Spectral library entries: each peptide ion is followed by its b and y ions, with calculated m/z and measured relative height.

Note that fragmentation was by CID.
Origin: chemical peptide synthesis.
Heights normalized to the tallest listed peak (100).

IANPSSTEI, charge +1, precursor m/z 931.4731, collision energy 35
261.145	1	y2
299.171	2	b3
362.192	1	y3
396.224	1	b4
449.224	1	y4
483.256	7	b5
536.256	1	y5
570.288	10	b6
633.309	100	y6
671.336	17	b7
747.352	43	y7
800.378	59	b8
818.389	2	y8

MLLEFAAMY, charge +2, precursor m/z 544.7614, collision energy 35
182.081	56	y1
245.132	6	b2
313.122	23	y2
358.216	2	b3
384.159	20	y3
455.196	60	y4
487.258	39	b4
602.264	13	y5
634.327	14	b5
705.364	25	b6
731.307	7	y6
776.401	31	b7
844.391	6	y7
907.442	100	b8
957.475	2	y8

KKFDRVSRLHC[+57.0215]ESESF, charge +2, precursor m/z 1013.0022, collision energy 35
404.266	1	b3
469.193	1	y4
509.301	1	b8++
519.293	9	b4
565.843	1	b9++
582.759	1	y9++
598.235	1	y5
626.275	2	y10++
634.373	6	b10++
675.394	6	b5
714.388	5	b11++
753.860	100	y12++
758.266	5	y6
774.462	3	b6
778.909	49	b12++
811.373	8	y13++
822.425	3	b13++
861.494	3	b7
884.907	10	y14++
886.947	72	b14++
895.325	11	y7
930.463	35	b15++
948.955	12	y15++
1017.595	1	b8
1130.679	3	b9
1164.510	4	y9
1251.542	11	y10
1267.738	2	b10
1350.611	9	y11
1506.712	12	y12
1621.739	1	y13
1768.807	1	y14
1896.902	1	y15

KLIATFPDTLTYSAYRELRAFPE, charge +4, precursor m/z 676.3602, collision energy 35
242.186	1	b2
245.113	5	y2
264.181	1	b5++
310.164	1	y5++
339.854	1	y8+++
355.270	2	b3
366.706	1	y6++
386.242	1	b7++
392.182	1	y3
426.307	2	b4
431.227	1	y7++
443.755	2	b8++
463.219	1	y4
494.279	8	b9++
501.253	2	y12+++
509.277	6	y8++
527.355	14	b5
534.935	7	y13+++
550.821	7	b10++
572.630	5	y14+++
590.809	5	y9++
601.345	12	b11++
606.312	4	y15+++
614.665	1	b16+++
619.320	1	y5
626.328	8	y10++
644.655	1	y16+++
657.679	8	b17+++
669.844	14	y11++
674.424	1	b6
682.877	1	b12++
695.374	1	b18+++
726.029	11	y18+++
726.393	11	b13++
732.404	1	y6
747.407	1	b19+++
751.375	48	y12++
759.711	1	y19+++
771.086	6	b20+++
771.476	6	b7
783.390	1	y20+++
801.899	100	y13++
820.109	48	b21+++
821.085	47	y21+++
843.443	1	b15++
858.441	20	y14++
858.779	20	y22+++
861.446	2	y7
886.503	5	b8
908.965	19	y15++
966.479	12	y16++
986.015	1	b17++
987.551	9	b9
1015.005	11	y17++
1017.548	1	y8
1042.557	1	b18++
1088.539	1	y18++
1100.635	2	b10
1120.607	1	b19++
1139.063	1	y19++
1174.582	1	y20++
1180.611	1	y9
1201.683	1	b11
1338.680	1	y11

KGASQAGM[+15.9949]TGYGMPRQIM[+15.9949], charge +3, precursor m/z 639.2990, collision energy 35
186.124	1	b2
236.629	1	b5++
257.161	1	b3
272.148	1	b6++
279.137	4	y2
282.152	1	y4++
330.679	17	y5++
344.193	1	b4
374.176	1	b8++
396.199	3	y6++
407.196	1	y3
424.700	9	b9++
424.710	9	y7++
453.211	4	b10++
472.251	2	b5
506.241	5	y8++
534.743	17	b11++
534.752	17	y9++
543.289	5	b6
563.253	24	b12++
563.297	24	y4
585.276	5	y10++
600.310	3	b7
628.774	62	b13++
660.350	100	y5
677.300	2	b14++
687.304	2	y12++
722.823	2	y13++
747.345	2	b8
755.350	2	b15++
786.852	1	y14++
791.390	9	y6
819.380	9	b16++
830.368	2	y15++
848.393	26	b9
848.412	26	y7
865.887	2	y16++
875.922	54	b17++
894.397	5	y17++
905.415	7	b10
1011.475	4	y8
1068.478	5	b11
1068.496	5	y9
1125.499	3	b12
1169.544	1	y10
1256.540	7	b13

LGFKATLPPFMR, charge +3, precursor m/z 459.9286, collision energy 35
171.113	1	b2
175.119	1	y1
227.118	1	y3++
259.160	1	b5++
275.644	1	y4++
306.159	1	y2
309.684	1	b6++
318.181	1	b3
324.170	100	y5++
366.226	8	b7++
380.712	1	y6++
414.753	11	b8++
431.236	1	y7++
446.276	1	b4
453.228	3	y3
463.279	1	b9++
466.755	1	y8++
517.313	1	b5
536.813	1	b10++
550.281	24	y4
602.333	1	b11++
604.336	2	y10++
618.361	2	b6
632.847	3	y11++
647.333	13	y5
731.445	42	b7
760.417	1	y6
828.498	1	b8
861.465	1	y7
925.551	1	b9
1072.619	1	b10

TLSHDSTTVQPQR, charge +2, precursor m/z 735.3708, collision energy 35
215.139	1	b2
303.178	1	y2
400.230	67	y3
422.196	1	b8++
439.230	10	b4
528.289	64	y4
535.759	1	b10++
554.257	26	b5
584.789	52	y10++
627.357	27	y5
628.305	100	y11++
641.289	9	b6
648.315	1	b12++
684.847	6	y12++
728.405	27	y6
742.337	1	b7
829.453	21	y7
843.384	3	b8
916.485	71	y8
942.453	30	b9
1031.512	79	y9
1070.511	67	b10
1167.564	1	b11
1168.571	9	y10
1295.623	3	b12